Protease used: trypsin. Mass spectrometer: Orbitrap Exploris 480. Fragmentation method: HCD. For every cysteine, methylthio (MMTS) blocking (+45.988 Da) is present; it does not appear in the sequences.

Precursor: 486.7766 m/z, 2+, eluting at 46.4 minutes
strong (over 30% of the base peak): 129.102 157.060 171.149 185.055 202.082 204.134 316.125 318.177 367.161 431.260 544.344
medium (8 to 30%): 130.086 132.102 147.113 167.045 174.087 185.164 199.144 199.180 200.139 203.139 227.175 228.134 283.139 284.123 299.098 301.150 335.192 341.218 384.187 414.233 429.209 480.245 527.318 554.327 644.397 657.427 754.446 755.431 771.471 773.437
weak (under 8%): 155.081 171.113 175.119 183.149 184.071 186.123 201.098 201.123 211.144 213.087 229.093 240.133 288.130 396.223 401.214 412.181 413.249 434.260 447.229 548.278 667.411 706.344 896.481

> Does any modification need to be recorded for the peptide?
Negative.

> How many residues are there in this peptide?
9 residues in total.

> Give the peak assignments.
129.102 is y1-H2O; 130.086 is y1-NH3; 147.113 is y1; 174.087 is a2; 184.071 is b2-H2O; 185.055 is b2-NH3; 186.123 is y2-H2O; 199.180 is internal IL-CO; 200.139 is internal NI-CO; 201.098 is internal NN-CO; 202.082 is b2; 204.134 is y2; 227.175 is internal IL; 228.134 is internal NI; 229.093 is internal NN; 288.130 is a3; 299.098 is b3-NH3; 301.150 is y3-NH3; 316.125 is b3; 318.177 is y3; 341.218 is internal NIL; 401.214 is a4; 412.181 is b4-NH3; 413.249 is y4-H2O; 414.233 is y4-NH3; 429.209 is b4; 431.260 is y4; 527.318 is y5-NH3; 544.344 is y5; 657.427 is y6; 754.446 is y7-NH3; 771.471 is y7

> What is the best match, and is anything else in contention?
SNNILLNGK - 99%
Likely also present: VVEPLVSTK, 2+, precursor 486.29. Ions: 199.144 is b2; 335.192 is y3; 434.260 is y4; 644.397 is y6; 773.437 is y7